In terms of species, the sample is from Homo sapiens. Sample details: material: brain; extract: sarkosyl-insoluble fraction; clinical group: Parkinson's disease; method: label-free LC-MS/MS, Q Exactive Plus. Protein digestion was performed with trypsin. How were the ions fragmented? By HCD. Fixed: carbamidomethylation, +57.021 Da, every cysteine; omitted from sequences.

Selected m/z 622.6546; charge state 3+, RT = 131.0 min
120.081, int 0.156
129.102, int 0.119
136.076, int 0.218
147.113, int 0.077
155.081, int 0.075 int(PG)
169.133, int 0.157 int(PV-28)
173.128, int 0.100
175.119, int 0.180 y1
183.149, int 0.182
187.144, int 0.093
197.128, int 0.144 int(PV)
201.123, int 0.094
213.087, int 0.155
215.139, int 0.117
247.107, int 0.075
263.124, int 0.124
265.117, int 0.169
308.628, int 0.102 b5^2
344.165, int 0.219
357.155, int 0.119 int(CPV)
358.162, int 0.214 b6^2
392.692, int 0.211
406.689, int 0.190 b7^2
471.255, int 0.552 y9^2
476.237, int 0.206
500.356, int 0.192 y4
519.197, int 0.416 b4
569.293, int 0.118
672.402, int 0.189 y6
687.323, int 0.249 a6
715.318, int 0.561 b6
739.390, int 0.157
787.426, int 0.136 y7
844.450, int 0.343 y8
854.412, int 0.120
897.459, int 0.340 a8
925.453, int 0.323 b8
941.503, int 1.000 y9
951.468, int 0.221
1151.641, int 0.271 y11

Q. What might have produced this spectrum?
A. SRDCPVPLPGDGDLLVR, 99%